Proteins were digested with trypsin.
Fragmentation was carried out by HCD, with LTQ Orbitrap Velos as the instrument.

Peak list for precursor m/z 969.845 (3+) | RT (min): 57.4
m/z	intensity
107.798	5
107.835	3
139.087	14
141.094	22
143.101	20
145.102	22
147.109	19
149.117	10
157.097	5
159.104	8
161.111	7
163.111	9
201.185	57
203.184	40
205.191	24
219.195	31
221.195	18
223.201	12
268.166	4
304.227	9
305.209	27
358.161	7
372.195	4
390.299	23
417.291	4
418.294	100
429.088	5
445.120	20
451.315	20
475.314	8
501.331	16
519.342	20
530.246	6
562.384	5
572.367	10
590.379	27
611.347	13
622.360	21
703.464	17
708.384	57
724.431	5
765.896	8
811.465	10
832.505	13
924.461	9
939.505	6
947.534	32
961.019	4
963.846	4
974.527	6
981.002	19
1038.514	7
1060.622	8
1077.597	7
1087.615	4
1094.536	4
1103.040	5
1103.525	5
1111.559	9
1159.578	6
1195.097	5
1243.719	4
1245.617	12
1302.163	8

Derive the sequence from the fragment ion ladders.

The uncharged mass of the precursor at m/z 969.845 (3+) is 2906.513 Da.

y ions: C-terminus first, starting mass water plus a proton (19.018):
y1 451.315: +432.297 = K(+304.21)
y2 611.347: +160.032 = C(+57.02)
y3 724.431: +113.084 = L/I
y4 811.465: +87.034 = S
y5 974.527: +163.062 = Y
y6 1087.615: +113.088 = L/I
y7 1243.719: +156.104 = R
From the last y ion up to MH+: 1663.80 = an unread stretch

With a proton (1.007) as the starting point, the b ladder from the N-terminus reads:
b1 418.294: +417.287 = L/I with the terminal +304.21
b2 519.342: +101.048 = T
b3 590.379: +71.037 = A
b4 703.464: +113.085 = L/I
b5 832.505: +129.041 = E
b6 947.534: +115.029 = D
b7 1060.622: +113.088 = L/I

The complement of y 1243.719 lies 604.19 from b 1060.622: an unread stretch

From these steps alone: [iTRAQ8plex]-LTALEDL<604.19>RLYSLC[Carbamidomethyl]K[iTRAQ8plex]. Each L may be isoleucine.

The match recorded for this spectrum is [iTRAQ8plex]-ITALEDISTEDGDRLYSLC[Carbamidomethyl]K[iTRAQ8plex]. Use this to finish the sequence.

Gap 604.19 -> STEDGD (604.198)
Calculated mass 2906.516 Da; observed 2906.513 Da.

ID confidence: 99%
Labelled peaks: 451.315 = y1, 611.347 = y2, 724.431 = y3, 811.465 = y4, 974.527 = y5, 1087.615 = y6, 1243.719 = y7, 622.360 = y7++, 708.384 = y9++, 765.896 = y10++, 924.461 = y13++, 981.002 = y14++, 1038.514 = y15++, 1103.040 = y16++, 1159.578 = y17++, 1195.097 = y18++, 1245.617 = y19++, 418.294 = b1, 519.342 = b2, 590.379 = b3, 703.464 = b4, 832.505 = b5, 947.534 = b6, 1060.622 = b7, 501.331 = b2-H2O, 572.367 = b3-H2O, 390.299 = a1, 562.384 = a3, 963.846 = parent-H2O+++, 358.161 = internal LED, 305.209 = cleaved tag, 1103.525 = y16++ M+1